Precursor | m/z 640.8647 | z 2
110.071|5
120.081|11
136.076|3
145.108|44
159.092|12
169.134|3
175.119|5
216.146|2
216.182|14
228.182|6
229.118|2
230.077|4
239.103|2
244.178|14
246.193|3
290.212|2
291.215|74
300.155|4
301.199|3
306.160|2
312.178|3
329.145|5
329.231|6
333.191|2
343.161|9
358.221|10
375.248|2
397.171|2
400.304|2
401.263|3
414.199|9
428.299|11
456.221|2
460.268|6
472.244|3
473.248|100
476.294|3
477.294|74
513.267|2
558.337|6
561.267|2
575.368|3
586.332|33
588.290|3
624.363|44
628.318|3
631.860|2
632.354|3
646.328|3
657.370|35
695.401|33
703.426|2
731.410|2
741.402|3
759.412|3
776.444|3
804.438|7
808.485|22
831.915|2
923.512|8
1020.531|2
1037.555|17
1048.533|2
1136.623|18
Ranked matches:
* (itraq4)-VNDLAFWK(itraq4) - 99%
Formula: C56[13C]6H93N13[15N]2O14
Calculated mass: 1279.7168 Da
Precursor error: -1.6 ppm
Share of listed intensity explained: 83%
Source protein: Tektin-3 (Tekt3, Q6X6Z7)
Location: 150-157
Measured neutral mass: 1279.715 Da
Order not fixed by the main ion series: none
Fragment annotation: 120.08 Imm-F | 145.11 tag ion | 159.09 Imm-W | 216.18 a_1 | 229.12 internal-DL | 230.08 internal-ND | 244.18 b_1 | 291.22 y_1 | 300.16 internal-DLA | 343.16 internal-NDL | 358.22 b_2 | 414.20 internal-NDLA | 456.22 b_3-NH3 | 460.27 y_2-NH3 | 473.25 b_3 | 477.29 y_2 | 558.34 a_4 | 586.33 b_4 | 624.36 y_3 | 631.86 parent-H2O(2+) | 632.35 parent-NH3(2+) | 657.37 b_5 | 695.40 y_4 | 776.44 a_6 | 804.44 b_6 | 808.49 y_5 | 923.51 y_6 | 1020.53 y_7-NH3 | 1037.56 y_7

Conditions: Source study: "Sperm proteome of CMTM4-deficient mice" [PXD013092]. Species: Mus musculus. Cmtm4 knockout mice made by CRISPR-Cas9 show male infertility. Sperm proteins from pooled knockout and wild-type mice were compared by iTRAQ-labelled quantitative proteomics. Conditions of this sample: material: sperm; itraq mix: Cmtm4 knockout and wild type. The enzyme used for digestion was trypsin. Spectrometer: Q Exactive.